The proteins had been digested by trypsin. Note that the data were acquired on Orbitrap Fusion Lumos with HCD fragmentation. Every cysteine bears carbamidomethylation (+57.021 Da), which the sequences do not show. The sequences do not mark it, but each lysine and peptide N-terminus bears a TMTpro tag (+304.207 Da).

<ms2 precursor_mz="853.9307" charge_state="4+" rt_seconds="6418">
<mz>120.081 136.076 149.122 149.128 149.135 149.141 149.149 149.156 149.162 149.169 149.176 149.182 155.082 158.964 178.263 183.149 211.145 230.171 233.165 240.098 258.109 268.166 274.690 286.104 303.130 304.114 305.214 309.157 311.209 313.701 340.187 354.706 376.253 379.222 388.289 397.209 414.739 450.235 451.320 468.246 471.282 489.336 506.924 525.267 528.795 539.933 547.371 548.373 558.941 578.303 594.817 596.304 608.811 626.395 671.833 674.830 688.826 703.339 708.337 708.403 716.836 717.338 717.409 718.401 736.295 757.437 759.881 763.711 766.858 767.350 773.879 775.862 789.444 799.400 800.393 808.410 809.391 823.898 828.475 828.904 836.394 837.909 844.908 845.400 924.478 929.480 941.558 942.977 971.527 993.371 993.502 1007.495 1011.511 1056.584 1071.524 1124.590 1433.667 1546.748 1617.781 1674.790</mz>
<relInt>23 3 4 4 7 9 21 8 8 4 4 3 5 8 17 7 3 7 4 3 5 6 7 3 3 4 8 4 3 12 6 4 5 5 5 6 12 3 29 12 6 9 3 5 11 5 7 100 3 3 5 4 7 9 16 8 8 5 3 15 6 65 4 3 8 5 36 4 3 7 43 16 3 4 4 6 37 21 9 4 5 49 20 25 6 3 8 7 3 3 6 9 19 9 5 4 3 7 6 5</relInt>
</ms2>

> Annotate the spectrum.
y1 +K (451.320), y2 +P (548.373), y2++ (274.690), y3 +C (708.403), y3++ (354.706), y5 +DT (924.478), y6 +S (1011.511), y7 +I (1124.590), b1 +A (376.253), b2 +I (489.336), b3 +H (626.395), b3++ (313.701), b4 +M (757.437), b4++ (379.222), b5 +A (828.475), b5++ (414.739), b6 +L (941.558), b6++ (471.282), b7 +D (1056.584), b7++ (528.795), b8++ +C (608.811), b9++ +C (688.826), b10 +G (1433.667), b10++ (717.338), b11 +I (1546.748), b11++ (773.879), b12 +A (1617.781), b12++ (809.391), b13++ +G (837.909), b15++ +PL (942.977), b16++ +E (1007.495), b17++ +Q (1071.524), y6-H2O (993.502), b10-H2O++ (708.337), b12-H2O++ (800.393), b13-H2O++ (828.904), internal-GP (155.082), internal-PL-CO (183.149), internal-PL (211.145), internal-EQ-H2O (240.098), internal-EQ (258.109), internal-GPL (268.166), internal-SDT-H2O (286.104), internal-SDT (304.114), internal-PLE (340.187), internal-GPLE (397.209), internal-PLEQ (468.246), immonium F (120.081), tag ion (305.214)

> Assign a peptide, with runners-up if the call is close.
AIHMALDCCGIAGPLEQFISDTCPK [secure]

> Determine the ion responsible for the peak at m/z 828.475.
Peak at m/z 828.475, assigned b5: the first 5 residues (AIHMA), charge 1+.